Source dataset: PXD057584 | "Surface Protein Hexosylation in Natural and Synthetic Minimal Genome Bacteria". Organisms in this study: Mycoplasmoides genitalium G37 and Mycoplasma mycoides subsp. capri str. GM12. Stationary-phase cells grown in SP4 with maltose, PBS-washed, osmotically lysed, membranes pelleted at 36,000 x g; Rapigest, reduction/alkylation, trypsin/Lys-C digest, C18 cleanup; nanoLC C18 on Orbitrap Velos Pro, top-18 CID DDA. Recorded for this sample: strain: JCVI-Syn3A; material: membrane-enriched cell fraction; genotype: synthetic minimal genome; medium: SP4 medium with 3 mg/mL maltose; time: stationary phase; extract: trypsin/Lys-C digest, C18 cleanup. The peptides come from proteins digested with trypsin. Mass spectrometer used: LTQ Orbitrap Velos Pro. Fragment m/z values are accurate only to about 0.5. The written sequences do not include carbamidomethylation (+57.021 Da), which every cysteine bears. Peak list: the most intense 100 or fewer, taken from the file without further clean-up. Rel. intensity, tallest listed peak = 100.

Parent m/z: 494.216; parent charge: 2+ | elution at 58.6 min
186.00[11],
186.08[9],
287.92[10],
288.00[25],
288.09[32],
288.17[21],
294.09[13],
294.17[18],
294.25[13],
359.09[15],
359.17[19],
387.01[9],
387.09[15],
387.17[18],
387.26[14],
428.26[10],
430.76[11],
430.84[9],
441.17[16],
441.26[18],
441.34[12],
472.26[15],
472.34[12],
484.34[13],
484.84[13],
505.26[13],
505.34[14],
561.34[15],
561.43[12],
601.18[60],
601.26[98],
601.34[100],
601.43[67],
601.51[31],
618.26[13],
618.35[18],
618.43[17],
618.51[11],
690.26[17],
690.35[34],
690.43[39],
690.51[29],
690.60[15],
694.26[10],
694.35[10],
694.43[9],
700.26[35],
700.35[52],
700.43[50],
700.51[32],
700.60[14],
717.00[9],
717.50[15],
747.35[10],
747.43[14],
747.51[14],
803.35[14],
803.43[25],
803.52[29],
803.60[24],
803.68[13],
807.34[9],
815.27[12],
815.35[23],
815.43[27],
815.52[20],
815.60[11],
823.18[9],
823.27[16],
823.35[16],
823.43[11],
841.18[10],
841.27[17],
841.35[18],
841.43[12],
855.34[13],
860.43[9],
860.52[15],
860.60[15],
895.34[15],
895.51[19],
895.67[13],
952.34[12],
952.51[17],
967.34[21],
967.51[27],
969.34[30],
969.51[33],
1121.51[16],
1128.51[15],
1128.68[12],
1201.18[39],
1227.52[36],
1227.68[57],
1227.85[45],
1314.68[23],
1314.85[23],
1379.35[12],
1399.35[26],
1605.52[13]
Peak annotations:
m/z 294.17: y2
m/z 441.26: y3
m/z 601.34: y4
m/z 700.35: y5
m/z 815.43: y6
m/z 288.09: b3
m/z 387.17: b4
m/z 694.35: b6
m/z 841.35: b7
m/z 823.35: b7-H2O
Proposed peptide: DGDVCFFK
P(correct): 0.90
Other contenders: nothing close
PTMs: only the fixed ones
Molecular formula: C44H62N10O14S
Monoisotopic mass: 986.4168 Da
Matched intensity: 15%
Cleavages seen: 6 of 7
Termini: one end was not made by the enzyme